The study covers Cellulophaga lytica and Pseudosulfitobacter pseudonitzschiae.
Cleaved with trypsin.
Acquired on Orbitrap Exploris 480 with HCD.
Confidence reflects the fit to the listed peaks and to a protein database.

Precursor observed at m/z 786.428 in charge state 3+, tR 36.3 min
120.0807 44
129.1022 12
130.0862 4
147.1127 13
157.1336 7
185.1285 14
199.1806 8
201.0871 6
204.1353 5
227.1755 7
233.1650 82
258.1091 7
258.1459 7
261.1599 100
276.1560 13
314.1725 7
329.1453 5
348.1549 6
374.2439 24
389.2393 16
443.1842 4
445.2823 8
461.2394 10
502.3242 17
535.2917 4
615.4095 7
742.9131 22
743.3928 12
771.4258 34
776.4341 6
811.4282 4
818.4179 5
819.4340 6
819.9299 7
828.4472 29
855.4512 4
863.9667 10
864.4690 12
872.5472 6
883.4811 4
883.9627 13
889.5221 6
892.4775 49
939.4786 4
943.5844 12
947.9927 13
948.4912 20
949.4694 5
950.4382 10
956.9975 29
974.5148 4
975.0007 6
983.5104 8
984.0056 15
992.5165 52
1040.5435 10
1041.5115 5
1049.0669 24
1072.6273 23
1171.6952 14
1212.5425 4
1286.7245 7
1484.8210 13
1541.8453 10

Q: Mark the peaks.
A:
y1 +K 147.1127
y2 +E 276.1560
y3 +L 389.2393
y4 +L 502.3242
y5 +I 615.4095
y7 +EK 872.5472
y8 +A 943.5844
y9 +E 1072.6273
y10 +V 1171.6952
y11 +D 1286.7245
y13 +PT 1484.8210
y13^2 742.9131
y14 +G 1541.8453
y14^2 771.4258
y15^2 +N 828.4472
y16^2 +A 863.9667
y17^2 +G 892.4775
y18^2 +E 956.9975
y19^2 +A 992.5165
y20^2 +I 1049.0669
b2 +FL 261.1599
b3 +I 374.2439
b4 +A 445.2823
y1-H2O 129.1022
y1-NH3 130.0862
y2-H2O 258.1459
y15-NH3^2 819.9299
y17-NH3^2 883.9627
y18-H2O^2 947.9927
y18-NH3^2 948.4912
y19-H2O^2 983.5104
y19-NH3^2 984.0056
y20-NH3^2 1040.5435
a2 233.1650
internal IA-CO 157.1336
internal IA 185.1285
internal LI-CO 199.1806
internal AE 201.0871
internal LI 227.1755
internal AEG 258.1091
internal IAE 314.1725
internal AEGA 329.1453
imm. F 120.0807
y16^2 13C 864.4690

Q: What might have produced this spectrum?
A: FLIAEGANGPTDVEAEKILLEK, very strong

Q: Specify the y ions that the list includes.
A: y1, y2, y3, y4, y5, y7, y8, y9, y10, y11, y13, y14, y15, y16, y17, y18, y19 and y20.

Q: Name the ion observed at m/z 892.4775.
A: m/z 892.4775, ion y17^2, the last 17 residues (GANGPTDVEAEKILLEK), charge 2+.

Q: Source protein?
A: Glutamate dehydrogenase (Celly_1161, F0RFP1, Cellulophaga lytica), residues 321 to 342.